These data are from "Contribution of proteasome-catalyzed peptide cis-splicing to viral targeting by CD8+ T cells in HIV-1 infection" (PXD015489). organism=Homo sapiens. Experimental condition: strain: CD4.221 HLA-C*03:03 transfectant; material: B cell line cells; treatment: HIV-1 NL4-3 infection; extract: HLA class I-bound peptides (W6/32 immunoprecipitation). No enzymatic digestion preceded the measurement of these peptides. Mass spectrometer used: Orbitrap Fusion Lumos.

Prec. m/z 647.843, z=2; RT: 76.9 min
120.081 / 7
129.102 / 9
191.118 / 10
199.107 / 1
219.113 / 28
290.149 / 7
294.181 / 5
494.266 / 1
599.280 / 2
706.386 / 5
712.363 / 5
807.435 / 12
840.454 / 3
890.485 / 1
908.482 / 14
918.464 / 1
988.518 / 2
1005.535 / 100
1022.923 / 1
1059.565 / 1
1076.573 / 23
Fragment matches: y2 +KF (294.181) | y6 (706.386) | y7 +T (807.435) | y8 +T (908.482) | y9 +P (1005.535) | y10 +A (1076.573) | b2 +FA (219.113) | b3 +A (290.149) | y9-H2O 2+ (494.266) | a2 (191.118) | internal PT (199.107) | internal PTTGNQ (599.280) | imm F (120.081)
Likeliest peptide: FAAPTTGNQLKF
Confidence: 99%
Runners-up: none
Mods: none
Molecular formula: C60H91N15O17
Monoisotopic mass: 1293.6717 Da
Backbone bonds with an ion: 6 of 11
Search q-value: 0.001
Measured neutral mass: 1293.671 Da
Residues the ladder does not order: F1-A2, G7-L10, K11-F12